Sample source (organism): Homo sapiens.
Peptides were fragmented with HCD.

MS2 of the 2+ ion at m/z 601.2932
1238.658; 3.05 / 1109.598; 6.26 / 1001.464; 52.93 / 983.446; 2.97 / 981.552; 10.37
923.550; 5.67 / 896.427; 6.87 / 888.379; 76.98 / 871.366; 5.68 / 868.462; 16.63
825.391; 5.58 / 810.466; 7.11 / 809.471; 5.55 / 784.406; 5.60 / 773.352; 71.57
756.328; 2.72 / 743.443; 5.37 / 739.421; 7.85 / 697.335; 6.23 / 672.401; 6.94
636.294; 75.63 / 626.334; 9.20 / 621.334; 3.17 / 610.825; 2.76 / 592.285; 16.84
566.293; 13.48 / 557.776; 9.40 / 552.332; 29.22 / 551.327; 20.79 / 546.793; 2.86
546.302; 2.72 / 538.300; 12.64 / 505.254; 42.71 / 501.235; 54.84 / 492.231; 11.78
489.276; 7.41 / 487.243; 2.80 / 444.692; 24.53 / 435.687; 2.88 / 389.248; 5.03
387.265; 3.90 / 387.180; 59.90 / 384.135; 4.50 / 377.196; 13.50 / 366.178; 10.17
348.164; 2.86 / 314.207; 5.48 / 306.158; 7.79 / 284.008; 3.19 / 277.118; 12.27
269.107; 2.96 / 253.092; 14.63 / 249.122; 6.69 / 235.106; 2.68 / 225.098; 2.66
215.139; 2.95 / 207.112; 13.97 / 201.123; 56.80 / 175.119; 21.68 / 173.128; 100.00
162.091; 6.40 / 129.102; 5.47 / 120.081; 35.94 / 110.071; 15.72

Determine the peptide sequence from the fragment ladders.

Precursor m/z 601.2932 at 2+ works out to 1200.572 Da neutral mass.

For the y series, read from the C-terminus and start from water plus a proton (19.018):
y1 175.119: +156.101 = R
y2 306.158: +131.039 = M
y3 377.196: +71.038 = A
y4 505.254: +128.058 = Q
y5 636.294: +131.040 = M
y6 773.352: +137.058 = H
y7 888.379: +115.027 = D
y8 1001.464: +113.085 = L/I
Step from the last y ion to MH+: 200.12 = maybe L/I + S, or T + V; order not shown

b ladder as read from the N-terminus, with a proton (1.007) as the base:
b2 201.123: +200.116 = maybe L/I + S, or T + V; order not shown
b3 314.207: +113.084 = L/I
b5 566.293: +252.086 = maybe D + H; order not shown
b6 697.335: +131.042 = M
b7 825.391: +128.056 = Q
b8 896.427: +71.036 = A
From the final b ion to the full peptide (MH+, water subtracted): 287.14 = maybe M + R, or T + W; order not shown

These singly charged ions give only part of the sequence: [gap 200.116]LDHMQAMR. L is written for L/I.

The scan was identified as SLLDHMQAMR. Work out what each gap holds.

SL weighs 200.116, for the gap of 200.116.
Total: 1200.574 Da calculated, 1200.572 Da from the precursor.

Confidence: very strong
Interpreted peaks:
immonium H: 110.071
a_2: 173.128
y_1: 175.119
b_2: 201.123
int DH-CO: 225.098
int DH: 253.092
int HM: 269.107
y_2: 306.158
b_3: 314.207
int LDH: 366.178
y_3: 377.196
int DHM: 384.135
y_6++: 387.180
y_7-H2O++: 435.687
y_7++: 444.692
y_4-H2O: 487.243
y_8-H2O++: 492.231
y_8++: 501.235
y_4: 505.254
a_5: 538.300
y_9++: 557.776
b_5: 566.293
precursor-H2O++: 592.285
y_5: 636.294
b_6: 697.335
y_6-NH3: 756.328
y_6: 773.352
b_7: 825.391
y_7: 888.379
b_8: 896.427
y_8-H2O: 983.446
y_8: 1001.464